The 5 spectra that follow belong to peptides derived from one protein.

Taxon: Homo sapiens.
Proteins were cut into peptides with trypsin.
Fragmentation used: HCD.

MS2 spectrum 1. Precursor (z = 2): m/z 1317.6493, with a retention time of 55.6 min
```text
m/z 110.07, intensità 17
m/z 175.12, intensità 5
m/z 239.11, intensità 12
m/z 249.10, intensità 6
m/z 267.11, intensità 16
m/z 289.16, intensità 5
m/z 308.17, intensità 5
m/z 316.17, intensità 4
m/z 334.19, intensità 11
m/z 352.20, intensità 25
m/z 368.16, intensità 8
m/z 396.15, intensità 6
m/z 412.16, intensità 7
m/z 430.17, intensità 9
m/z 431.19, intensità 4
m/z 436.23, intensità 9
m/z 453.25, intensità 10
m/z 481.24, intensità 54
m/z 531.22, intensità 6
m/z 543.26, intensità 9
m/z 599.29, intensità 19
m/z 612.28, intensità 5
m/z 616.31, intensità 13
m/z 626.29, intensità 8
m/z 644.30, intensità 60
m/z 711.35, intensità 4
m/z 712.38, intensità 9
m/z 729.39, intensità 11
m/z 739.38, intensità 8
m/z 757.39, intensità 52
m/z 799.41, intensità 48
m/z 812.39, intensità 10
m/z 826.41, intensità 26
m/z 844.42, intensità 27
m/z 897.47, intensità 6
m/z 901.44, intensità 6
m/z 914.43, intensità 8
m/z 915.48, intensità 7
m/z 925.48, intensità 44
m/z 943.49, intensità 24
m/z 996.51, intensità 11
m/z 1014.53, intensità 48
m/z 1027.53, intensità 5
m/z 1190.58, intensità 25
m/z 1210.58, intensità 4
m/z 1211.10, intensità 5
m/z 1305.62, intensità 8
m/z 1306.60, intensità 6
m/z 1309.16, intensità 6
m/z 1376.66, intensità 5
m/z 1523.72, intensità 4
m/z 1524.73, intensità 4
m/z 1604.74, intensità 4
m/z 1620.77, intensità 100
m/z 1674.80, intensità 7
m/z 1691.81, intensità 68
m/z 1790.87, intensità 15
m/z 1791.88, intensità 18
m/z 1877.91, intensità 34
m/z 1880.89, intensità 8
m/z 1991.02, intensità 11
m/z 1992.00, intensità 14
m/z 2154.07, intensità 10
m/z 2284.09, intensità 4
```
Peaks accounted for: 110.07: immonium H | 175.12: y1 | 239.11: internal-TH | 249.10: internal-HE-H2O | 267.11: internal-HE | 289.16: y2 | 334.19: b3-H2O | 352.20: b3 | 368.16: internal-THE | 412.16: internal-HEY-H2O | 430.17: internal-HEY | 436.23: y3 | 453.25: a4 | 481.24: b4 | 531.22: internal-THEY | 543.26: internal-HEYL | 599.29: y4 | 616.31: a5 | 626.29: b5-H2O | 644.30: b5 | 712.38: y5 | 729.39: a6 | 739.38: b6-H2O | 757.39: b6 | 799.41: y6 | 826.41: b7-H2O | 844.42: b7 | 914.43: y7 | 925.48: b8-H2O | 943.49: b8 | 996.51: b9-H2O | 1014.53: b9 | 1027.53: y8 | 1190.58: y9 | 1210.58: y20^2 | 1305.62: y10 | 1376.66: y11 | 1523.72: y12 | 1524.73: y12 M+1 | 1620.77: y13 | 1691.81: y14 | 1790.87: y15 | 1791.88: y15 M+1 | 1877.91: y16 | 2154.07: y18
Possible sequences: {"LTHEYLSVAPFADYLDSIYFNR": "high, 99%"}

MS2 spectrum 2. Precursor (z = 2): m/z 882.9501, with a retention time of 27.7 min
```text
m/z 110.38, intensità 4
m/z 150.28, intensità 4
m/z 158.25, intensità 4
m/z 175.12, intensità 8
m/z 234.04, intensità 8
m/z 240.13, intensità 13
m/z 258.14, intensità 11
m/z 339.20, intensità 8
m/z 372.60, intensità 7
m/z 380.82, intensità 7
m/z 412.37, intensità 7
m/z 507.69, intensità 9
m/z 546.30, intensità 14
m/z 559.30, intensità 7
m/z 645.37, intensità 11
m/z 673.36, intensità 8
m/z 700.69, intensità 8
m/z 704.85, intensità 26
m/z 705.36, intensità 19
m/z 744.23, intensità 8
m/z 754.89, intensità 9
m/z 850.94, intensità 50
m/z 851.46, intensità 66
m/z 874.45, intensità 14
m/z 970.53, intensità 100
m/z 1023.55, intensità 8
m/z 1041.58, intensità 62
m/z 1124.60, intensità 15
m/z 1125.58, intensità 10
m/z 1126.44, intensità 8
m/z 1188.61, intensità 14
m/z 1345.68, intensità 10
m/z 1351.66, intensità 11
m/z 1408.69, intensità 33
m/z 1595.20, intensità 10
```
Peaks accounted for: 175.12: y1 | 240.13: b3-H2O | 258.14: b3 | 339.20: b4-H2O | 546.30: y4 | 559.30: b6-H2O | 645.37: y5 | 704.85: y12^2 | 874.45: p-NH3^2 | 970.53: y8 | 1023.55: y9-H2O | 1041.58: y9 | 1124.60: y10-CH4SO | 1188.61: y10 | 1351.66: y11 | 1408.69: y12
Possible sequences: {"VGTVGYM[+15.9949]APEVVKNER": "high, 99%"}

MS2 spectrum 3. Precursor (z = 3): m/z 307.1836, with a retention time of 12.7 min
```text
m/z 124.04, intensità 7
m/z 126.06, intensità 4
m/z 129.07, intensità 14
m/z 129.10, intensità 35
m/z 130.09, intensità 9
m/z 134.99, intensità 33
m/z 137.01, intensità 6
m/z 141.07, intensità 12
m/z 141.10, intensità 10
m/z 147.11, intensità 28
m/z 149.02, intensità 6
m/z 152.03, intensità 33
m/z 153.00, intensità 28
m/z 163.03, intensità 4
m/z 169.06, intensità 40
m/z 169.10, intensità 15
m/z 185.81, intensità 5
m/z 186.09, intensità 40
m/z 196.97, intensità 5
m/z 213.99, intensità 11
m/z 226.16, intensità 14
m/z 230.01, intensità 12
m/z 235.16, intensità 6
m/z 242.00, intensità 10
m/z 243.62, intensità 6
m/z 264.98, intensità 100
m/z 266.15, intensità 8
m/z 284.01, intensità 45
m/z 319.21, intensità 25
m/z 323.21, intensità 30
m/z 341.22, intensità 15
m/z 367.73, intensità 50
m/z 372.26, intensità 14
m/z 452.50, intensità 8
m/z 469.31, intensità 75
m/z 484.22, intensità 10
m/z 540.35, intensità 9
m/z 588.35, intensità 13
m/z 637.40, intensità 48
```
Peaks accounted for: 129.10: y1-H2O | 130.09: y1-NH3 | 141.10: internal-PA-CO | 147.11: y1 | 169.06: b2-NH3 | 169.10: internal-PA | 186.09: b2 | 226.16: internal-PK | 235.16: y4^2 | 266.15: internal-PPA | 319.21: y6^2 | 323.21: internal-PPK | 367.73: y7^2 | 372.26: y3 | 469.31: y4 | 540.35: y5 | 588.35: internal-PPAPPK | 637.40: y6
Possible sequences: {"GQPPAPPKK": "high, 99%"}

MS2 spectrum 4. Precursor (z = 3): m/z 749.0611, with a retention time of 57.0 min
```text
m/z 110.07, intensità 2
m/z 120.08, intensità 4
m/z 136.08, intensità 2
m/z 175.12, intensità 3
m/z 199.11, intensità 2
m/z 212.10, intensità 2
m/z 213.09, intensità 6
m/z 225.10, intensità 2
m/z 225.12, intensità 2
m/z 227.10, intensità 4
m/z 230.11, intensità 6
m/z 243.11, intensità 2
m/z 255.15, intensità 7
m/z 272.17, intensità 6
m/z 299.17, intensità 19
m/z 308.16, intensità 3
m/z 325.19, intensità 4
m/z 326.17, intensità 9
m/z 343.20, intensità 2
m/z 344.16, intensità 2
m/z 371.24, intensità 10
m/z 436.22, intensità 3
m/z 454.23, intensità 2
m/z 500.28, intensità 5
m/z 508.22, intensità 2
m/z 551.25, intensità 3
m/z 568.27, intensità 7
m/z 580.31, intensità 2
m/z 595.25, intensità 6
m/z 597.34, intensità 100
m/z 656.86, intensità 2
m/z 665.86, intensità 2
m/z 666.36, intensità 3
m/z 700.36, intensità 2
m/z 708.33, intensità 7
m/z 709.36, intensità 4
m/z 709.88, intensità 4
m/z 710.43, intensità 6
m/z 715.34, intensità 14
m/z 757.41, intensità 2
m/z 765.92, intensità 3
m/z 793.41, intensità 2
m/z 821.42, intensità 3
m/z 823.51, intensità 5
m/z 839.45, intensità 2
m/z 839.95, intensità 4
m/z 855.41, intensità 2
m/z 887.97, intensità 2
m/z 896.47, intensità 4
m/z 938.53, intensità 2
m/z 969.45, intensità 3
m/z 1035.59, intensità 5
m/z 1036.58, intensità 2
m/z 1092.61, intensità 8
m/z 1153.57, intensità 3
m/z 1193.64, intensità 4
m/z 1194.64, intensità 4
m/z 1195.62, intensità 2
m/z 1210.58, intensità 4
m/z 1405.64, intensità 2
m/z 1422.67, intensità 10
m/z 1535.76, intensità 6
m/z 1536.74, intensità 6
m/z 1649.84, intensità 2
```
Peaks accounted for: 110.07: immonium H | 120.08: immonium F | 175.12: y1 | 199.11: internal-PE-CO | 212.10: internal-TQ-H2O | 213.09: internal-PD | 225.10: internal-SH | 225.12: b2 | 227.10: internal-PE | 230.11: internal-TQ | 243.11: internal-QN | 255.15: y2-NH3 | 272.17: y2 | 299.17: y5^2 | 308.16: b3-H2O | 325.19: internal-LTQ-H2O | 326.17: b3 | 343.20: internal-LTQ | 344.16: internal-TQN | 371.24: y3 | 436.22: b4-H2O | 454.23: b4 | 500.28: y4 | 551.25: b5-NH3 | 568.27: b5 | 580.31: y5-NH3 | 597.34: y5 | 656.86: y12-H2O^2 | 665.86: y12^2 | 666.36: y12^2 M+1 | 710.43: y6 | 715.34: b6 | 757.41: y14-NH3^2 | 765.92: y14^2 | 823.51: y7 | 839.45: y15^2 | 839.95: y15^2 M+1 | 887.97: y16-NH3^2 | 896.47: y16^2 | 938.53: y8 | 1035.59: y9 | 1092.61: y10 | 1153.57: b10 | 1210.58: b11 | 1405.64: b13-NH3 | 1422.67: b13 | 1535.76: b14
Possible sequences: {"[-17.0265]-QLTQNFLSHTGPDLIPEVPR": "high, 99%"}

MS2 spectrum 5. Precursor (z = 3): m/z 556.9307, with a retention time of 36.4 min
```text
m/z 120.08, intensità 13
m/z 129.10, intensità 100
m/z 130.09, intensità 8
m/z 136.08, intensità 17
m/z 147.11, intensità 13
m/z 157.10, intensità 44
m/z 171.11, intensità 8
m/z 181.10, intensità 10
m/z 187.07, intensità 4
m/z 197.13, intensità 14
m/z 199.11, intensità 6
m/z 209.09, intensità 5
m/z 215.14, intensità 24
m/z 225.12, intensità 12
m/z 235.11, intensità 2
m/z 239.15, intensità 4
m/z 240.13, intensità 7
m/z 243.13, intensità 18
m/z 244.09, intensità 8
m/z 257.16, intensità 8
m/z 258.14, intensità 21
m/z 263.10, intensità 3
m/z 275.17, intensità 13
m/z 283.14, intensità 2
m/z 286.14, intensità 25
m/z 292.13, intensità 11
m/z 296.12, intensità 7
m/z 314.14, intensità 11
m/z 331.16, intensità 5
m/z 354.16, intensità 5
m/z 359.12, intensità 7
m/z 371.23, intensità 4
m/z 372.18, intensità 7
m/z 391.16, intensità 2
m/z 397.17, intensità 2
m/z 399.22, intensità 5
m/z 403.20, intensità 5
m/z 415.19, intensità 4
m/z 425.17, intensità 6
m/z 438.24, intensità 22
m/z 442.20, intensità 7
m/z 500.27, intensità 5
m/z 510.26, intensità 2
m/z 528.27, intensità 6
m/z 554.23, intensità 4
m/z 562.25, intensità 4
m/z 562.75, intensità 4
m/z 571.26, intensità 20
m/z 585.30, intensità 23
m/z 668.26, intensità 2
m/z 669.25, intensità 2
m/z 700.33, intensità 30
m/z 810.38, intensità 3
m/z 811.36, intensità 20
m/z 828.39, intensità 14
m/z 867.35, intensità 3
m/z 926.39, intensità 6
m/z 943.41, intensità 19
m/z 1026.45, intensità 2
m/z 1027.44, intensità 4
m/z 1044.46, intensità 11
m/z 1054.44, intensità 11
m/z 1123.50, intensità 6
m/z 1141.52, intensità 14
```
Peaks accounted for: 120.08: immonium F | 129.10: a2 | 130.09: y1-NH3 | 136.08: immonium Y | 147.11: y1 | 157.10: b2 | 171.11: internal-PT-CO | 181.10: internal-PT-H2O | 199.11: internal-PT | 215.14: internal-EL-CO | 225.12: internal-EL-H2O | 235.11: internal-DF-CO | 243.13: internal-EL | 244.09: internal-DQ | 257.16: y2-H2O | 258.14: a3 | 263.10: internal-DF | 275.17: y2 | 286.14: b3 | 292.13: internal-YQ | 296.12: internal-PTD-H2O | 314.14: internal-PTD | 354.16: internal-ELE-H2O | 359.12: internal-DQD | 371.23: a4 | 372.18: internal-ELE | 391.16: internal-QDF | 399.22: b4 | 438.24: y3 | 442.20: internal-PTDQ | 500.27: a5 | 510.26: b5-H2O | 528.27: b5 | 554.23: internal-QDFY | 562.25: y9-H2O^2 | 562.75: y9-NH3^2 | 571.26: y9^2 | 585.30: y4 | 700.33: y5 | 810.38: y6-H2O | 811.36: y6-NH3 | 828.39: y6 | 926.39: y7-NH3 | 943.41: y7 | 1026.45: y8-H2O | 1027.44: y8-NH3 | 1044.46: y8 | 1123.50: y9-H2O | 1141.52: y9
Possible sequences: {"GVELEPTDQDFYQK": "high, 99%"}

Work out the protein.
G protein-coupled receptor kinase 6 (GRK6, P43250).

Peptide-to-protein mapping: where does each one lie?
QLTQNFLSHTGPDLIPEVPR (104-123), LTHEYLSVAPFADYLDSIYFNR (148-169), VGTVGYMAPEVVKNER (346-361), GVELEPTDQDFYQK (488-501), GQPPAPPKK (541-549).

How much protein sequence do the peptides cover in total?
A total of 81 of 576 residues (14%).